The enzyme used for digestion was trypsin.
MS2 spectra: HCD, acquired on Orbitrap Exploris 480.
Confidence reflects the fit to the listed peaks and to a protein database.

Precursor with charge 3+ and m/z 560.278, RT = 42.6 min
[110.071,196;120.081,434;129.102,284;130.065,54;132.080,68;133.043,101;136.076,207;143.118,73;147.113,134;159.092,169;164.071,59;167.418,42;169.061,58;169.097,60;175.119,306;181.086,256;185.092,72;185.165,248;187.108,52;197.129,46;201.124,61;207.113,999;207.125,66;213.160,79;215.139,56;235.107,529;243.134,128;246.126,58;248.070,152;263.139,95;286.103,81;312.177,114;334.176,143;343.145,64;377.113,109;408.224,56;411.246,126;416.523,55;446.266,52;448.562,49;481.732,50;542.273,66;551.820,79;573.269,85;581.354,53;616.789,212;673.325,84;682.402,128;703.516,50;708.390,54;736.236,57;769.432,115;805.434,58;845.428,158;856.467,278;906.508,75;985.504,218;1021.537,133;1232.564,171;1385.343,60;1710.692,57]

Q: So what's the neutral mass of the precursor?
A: First m/z − 1.00728, then × 3: 1677.812 Da.

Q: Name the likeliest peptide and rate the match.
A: {"SFVISC[Carbamidomethyl]ESSTGLVHR": 0.99}

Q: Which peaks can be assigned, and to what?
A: 110.071 (imm(H)), 120.081 (imm(F)), 133.043 (imm(C(cam))), 175.119 (y1), 185.165 (int. VI-28), 201.124 (int. IS), 207.113 (a2), 213.160 (int. VI), 235.107 (b2), 248.070 (int. SC[Carbamidomethyl]), 312.177 (y2), 334.176 (b3), 377.113 (int. SC[Carbamidomethyl]E), 411.246 (y3), 573.269 (y10^2+), 581.354 (y5), 616.789 (y11^2+), 673.325 (y12^2+), 682.402 (y6), 769.432 (y7), 856.467 (y8), 985.504 (y9), 1232.564 (y11)

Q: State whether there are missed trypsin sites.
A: It has none.

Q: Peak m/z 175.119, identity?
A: The peak at m/z 175.119 is the ion y1, which here means the last residue (R), charge 1+.

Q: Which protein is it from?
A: Strictosidine synthase conserved region domain-containing protein (HID58_026516, A0ABQ8CP56, Brassica napus), residues 225 to 239 (shared; other genes: 2).

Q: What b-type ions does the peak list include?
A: b2 and b3.